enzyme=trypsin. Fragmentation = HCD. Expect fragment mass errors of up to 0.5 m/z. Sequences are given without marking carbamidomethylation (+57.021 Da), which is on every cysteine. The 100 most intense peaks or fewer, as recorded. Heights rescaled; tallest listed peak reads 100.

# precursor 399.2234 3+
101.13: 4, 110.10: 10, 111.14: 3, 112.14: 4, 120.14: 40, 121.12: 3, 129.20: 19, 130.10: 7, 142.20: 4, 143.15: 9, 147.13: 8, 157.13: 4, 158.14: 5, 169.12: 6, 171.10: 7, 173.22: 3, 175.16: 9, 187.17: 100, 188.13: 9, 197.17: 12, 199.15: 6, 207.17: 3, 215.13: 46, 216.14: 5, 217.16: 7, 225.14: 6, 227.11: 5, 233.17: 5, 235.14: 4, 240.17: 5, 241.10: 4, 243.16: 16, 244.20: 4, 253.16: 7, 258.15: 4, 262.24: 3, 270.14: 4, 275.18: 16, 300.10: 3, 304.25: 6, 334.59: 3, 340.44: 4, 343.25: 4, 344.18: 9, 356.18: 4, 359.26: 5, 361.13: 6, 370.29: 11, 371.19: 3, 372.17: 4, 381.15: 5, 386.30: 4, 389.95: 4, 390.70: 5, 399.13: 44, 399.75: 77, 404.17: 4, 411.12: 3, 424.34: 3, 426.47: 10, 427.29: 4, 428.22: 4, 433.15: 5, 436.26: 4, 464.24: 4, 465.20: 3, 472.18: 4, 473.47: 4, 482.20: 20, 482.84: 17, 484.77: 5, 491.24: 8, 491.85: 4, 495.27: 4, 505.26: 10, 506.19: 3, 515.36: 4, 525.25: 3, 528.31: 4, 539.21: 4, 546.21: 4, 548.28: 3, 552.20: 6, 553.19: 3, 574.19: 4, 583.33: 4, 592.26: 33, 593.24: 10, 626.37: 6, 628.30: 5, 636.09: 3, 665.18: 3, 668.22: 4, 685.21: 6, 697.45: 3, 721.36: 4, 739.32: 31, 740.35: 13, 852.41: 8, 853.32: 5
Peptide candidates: {"TIELFSTEKK": "99%"}
PTMs: none
Formula: C54H90N12O18
Mass error: -1.0 ppm
Observed mass: 1194.648 Da
Order not fixed by the main ion series: T1-I2
Ions assigned: 147.13 = y1, 275.18 = y2, 404.17 = y3, 505.26 = y4, 592.26 = y5, 739.32 = y6, 370.29 = y6^2, 852.41 = y7, 426.47 = y7^2, 215.13 = b2, 344.18 = b3, 482.20 = y8-H2O^2, 197.17 = b2-H2O, 187.17 = a2, 120.14 = imm F, 506.19 = y4 M+1, 593.24 = y5 M+1, 740.35 = y6 M+1, 853.32 = y7 M+1